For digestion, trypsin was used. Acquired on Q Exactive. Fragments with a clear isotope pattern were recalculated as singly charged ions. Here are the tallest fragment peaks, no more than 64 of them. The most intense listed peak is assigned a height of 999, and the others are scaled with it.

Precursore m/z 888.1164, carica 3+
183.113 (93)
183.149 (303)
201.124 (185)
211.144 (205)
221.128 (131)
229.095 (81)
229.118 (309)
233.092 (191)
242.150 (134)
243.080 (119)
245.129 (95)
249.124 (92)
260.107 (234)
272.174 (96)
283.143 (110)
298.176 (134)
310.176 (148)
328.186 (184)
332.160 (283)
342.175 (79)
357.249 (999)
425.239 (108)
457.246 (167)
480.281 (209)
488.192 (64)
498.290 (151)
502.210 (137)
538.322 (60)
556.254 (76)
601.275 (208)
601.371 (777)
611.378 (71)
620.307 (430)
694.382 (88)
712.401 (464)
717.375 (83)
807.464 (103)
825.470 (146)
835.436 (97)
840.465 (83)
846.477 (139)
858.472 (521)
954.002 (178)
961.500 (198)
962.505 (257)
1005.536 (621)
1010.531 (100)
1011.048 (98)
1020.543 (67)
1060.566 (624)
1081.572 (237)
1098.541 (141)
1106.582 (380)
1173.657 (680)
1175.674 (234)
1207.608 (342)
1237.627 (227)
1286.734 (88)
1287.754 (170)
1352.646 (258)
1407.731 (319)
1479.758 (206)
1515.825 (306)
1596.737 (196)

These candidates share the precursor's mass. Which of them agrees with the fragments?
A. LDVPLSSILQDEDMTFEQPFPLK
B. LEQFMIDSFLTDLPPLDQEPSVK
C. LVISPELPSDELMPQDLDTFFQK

A fits best. In terms of matched b and y ions, the counts are 13 for A, 0 for B and 0 for C.

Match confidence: 99%
Ions assigned:
* 183.149 = int PL-CO
* 201.124 = a2
* 211.144 = int PL
* 221.128 = int TF-CO
* 229.118 = b2
* 242.150 = int LQ
* 245.129 = int PF
* 249.124 = int TF
* 298.176 = int PLS
* 310.176 = b3-H2O
* 328.186 = b3
* 357.249 = y3
* 425.239 = b4
* 498.290 = int PLSSI
* 538.322 = b5
* 601.371 = y5
* 611.378 = int PLSSIL
* 694.382 = b7-H2O
* 807.464 = b8-H2O
* 825.470 = b8
* 840.465 = y7-H2O
* 858.472 = y7
* 1005.536 = y8
* 1106.582 = y9
* 1237.627 = y10
* 1352.646 = y11
* 1596.737 = y13